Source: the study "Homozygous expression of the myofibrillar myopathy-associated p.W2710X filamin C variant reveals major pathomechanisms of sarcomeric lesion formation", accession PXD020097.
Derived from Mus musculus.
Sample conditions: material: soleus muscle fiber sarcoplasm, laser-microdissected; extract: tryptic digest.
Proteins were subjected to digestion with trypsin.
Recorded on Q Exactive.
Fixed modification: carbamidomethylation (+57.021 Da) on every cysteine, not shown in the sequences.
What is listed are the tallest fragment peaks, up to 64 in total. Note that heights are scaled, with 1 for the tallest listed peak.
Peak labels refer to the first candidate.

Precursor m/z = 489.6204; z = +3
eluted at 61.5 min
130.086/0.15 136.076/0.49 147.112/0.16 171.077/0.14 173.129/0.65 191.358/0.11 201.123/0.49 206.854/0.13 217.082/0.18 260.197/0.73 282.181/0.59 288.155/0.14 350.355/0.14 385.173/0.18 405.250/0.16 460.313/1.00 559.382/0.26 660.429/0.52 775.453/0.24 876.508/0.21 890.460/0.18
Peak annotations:
ion	m/z
y1 +K	147.112
y2 +L	260.197
y4 +SI	460.313
y5 +V	559.382
y6 +T	660.429
y7 +D	775.453
y8 +T	876.508
b3 +YKI	405.250
y1-NH3	130.086
b8-H2O	890.460
IS-CO internal	173.129
IS internal	201.123
TD internal	217.082
SVT internal	288.155
immonium Y	136.076
Best hit: YKISVTDTVSILK (99%)
Elemental formula: C67H115N15O21 | Theoretical neutral mass: 1465.8392 Da | Mass error: +0.1 ppm | Bonds covered: 8 of 12 | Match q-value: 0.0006 | Organism: Mus musculus